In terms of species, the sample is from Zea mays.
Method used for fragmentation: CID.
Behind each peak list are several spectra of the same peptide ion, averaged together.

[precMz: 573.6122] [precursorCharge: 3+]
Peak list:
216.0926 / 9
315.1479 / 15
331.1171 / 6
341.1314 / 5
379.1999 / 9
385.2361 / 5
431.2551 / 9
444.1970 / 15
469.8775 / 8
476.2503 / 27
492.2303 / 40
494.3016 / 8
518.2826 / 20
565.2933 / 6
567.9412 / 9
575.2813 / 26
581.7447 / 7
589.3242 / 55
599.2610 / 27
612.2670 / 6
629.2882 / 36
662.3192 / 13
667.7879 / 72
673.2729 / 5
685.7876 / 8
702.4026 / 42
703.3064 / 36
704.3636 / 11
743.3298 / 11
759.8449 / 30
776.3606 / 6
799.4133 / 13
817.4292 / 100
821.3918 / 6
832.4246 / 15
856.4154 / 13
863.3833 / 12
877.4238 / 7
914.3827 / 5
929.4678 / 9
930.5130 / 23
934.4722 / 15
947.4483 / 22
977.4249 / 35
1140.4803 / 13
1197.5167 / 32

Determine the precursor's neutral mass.
1717.815 Da, found by subtracting 1.00728 from the m/z and multiplying the difference by 3.

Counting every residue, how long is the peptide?
15 residues long.

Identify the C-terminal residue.
R, arginine.

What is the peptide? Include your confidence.
SILAHGYGGSFHMWR
Conf.: 0.99
Other possibilities: none in contention

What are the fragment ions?
315.1479 [y4²⁺]; 379.1999 [internal LAHG]; 385.2361 [b4]; 492.2303 [y3]; 599.2610 [y10²⁺]; 612.2670 [y4-NH3]; 629.2882 [y4]; 667.7879 [y11²⁺]; 703.3064 [y12²⁺]; 759.8449 [y13²⁺]; 776.3606 [y5]; 799.4133 [b8]; 856.4154 [b9]; 863.3833 [y6]; 977.4249 [y8]; 1140.4803 [y9]; 1197.5167 [y10]